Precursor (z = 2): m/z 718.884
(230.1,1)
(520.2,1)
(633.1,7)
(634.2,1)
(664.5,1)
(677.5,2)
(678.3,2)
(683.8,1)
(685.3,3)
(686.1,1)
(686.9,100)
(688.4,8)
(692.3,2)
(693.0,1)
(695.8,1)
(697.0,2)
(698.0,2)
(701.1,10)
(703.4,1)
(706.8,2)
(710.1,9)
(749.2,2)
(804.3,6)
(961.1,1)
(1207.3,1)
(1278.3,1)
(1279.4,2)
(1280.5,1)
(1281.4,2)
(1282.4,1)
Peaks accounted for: 520.2 y3 +GSK(tmt), 633.1 b4, 634.2 b4 M+1
Potential peptides:
1. (tmt)-AGC(cam)DGNLGSK(tmt) | 90%
Mods: a TMT 6/10/11-plex tag on the N-terminus, carbamidomethylation on C3 and a TMT 6/10/11-plex tag on K10
Formula: C53[13C]8H103N15[15N]2O20S
Share of listed intensity explained: 5%
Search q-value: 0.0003
Protein: A disintegrin and metalloproteinase with thrombospondin motifs 15 (ADAMTS15, Q8TE58)
Protein's organism: Homo sapiens

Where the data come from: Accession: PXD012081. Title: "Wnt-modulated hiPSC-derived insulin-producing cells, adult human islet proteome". The material is from Homo sapiens. Experimental condition: run type: fraction series; material: hiPSC-derived pancreatic endocrine cells and adult pancreatic islets (mixed in TMT pool); extract: basic pH reversed-phase peptide fraction. The protein sample was treated with trypsin for digestion. Spectra from Orbitrap Fusion, fragmentation method CID. MS2 resolution: low (0.5 m/z tolerance).